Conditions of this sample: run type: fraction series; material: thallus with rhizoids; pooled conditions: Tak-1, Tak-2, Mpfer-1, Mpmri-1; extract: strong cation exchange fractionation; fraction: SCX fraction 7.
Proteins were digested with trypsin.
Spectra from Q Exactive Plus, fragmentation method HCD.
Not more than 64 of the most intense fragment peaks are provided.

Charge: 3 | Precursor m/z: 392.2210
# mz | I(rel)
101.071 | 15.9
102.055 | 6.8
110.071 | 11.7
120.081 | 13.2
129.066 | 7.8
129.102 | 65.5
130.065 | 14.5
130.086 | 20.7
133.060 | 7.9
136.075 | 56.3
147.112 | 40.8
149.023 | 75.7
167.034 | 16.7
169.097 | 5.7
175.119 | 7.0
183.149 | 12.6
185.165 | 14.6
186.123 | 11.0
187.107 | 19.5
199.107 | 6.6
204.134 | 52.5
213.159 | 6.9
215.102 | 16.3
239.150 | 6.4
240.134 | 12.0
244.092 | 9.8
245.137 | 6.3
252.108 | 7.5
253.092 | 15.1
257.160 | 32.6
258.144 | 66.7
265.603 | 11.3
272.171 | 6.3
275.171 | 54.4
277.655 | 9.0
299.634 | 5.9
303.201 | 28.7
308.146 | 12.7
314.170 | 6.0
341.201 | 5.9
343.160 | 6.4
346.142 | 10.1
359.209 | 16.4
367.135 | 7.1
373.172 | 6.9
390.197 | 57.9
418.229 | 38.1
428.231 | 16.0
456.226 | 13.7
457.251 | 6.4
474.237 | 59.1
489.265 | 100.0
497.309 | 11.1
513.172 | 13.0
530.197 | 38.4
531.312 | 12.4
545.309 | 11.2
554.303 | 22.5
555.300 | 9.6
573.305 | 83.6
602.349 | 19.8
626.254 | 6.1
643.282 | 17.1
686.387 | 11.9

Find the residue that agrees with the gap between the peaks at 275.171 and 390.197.
Between the peaks lies a gap of 115.026, matching aspartate (D), for which the residue mass is 115.027.

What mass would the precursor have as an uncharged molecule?
The m/z less the proton mass (1.00728), all multiplied by 3, is 1173.641 Da.

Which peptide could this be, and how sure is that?
KMVDVLVDQK
Probability correct: 99%

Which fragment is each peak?
imm. Q 101.071 | y1-H2O 129.102 | y1-NH3 130.086 | y1 147.112 | int(VL-CO) 185.165 | int(VD-CO) 187.107 | int(VL) 213.159 | int(VD) 215.102 | int(DQ) 244.092 | y4²⁺ 245.137 | y2-H2O 257.160 | y2-NH3 258.144 | y2 275.171 | int(VDV) 314.170 | b3-H2O 341.201 | int(VDQ) 343.160 | int(MVD) 346.142 | b3 359.209 | y3-NH3 373.172 | y3 390.197 | b4-H2O 456.226 | b4 474.237 | y4 489.265 | a5 545.309 | b5-H2O 555.300 | b5 573.305 | y5 602.349 | b6 686.387

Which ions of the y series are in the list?
y1, y2, y3, y4 and y5.

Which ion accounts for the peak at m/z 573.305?
mz=573.305; ion=b5; description=the first 5 residues (KMVDV), charge 1+

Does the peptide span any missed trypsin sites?
Yes: after K1 (1 in all).

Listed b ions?
b3, b4, b5 and b6.